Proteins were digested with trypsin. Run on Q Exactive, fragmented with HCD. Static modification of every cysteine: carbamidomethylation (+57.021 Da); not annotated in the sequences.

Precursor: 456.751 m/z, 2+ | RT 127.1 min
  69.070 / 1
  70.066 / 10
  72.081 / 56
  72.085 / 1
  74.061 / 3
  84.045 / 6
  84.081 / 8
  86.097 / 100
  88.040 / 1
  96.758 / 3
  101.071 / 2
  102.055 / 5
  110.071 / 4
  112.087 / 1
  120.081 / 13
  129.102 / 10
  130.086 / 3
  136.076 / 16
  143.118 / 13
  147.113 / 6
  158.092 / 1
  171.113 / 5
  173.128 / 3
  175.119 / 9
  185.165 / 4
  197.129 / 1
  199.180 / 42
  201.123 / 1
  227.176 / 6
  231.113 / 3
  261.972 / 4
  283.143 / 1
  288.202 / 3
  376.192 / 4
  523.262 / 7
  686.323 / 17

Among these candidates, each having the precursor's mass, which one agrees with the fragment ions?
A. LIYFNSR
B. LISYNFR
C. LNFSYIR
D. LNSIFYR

Best fit: A
Ion types: b and y; matched: 5 for A, 3 for B, 2 for C and 1 for D.

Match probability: 95%
Fragment annotation: 86.097 -> immonium L/I; 112.087 -> immonium R-NH3; 120.081 -> immonium F; 136.076 -> immonium Y; 158.092 -> y1-NH3; 175.119 -> y1; 199.180 -> a2; 227.176 -> b2; 376.192 -> y3; 523.262 -> y4; 686.323 -> y5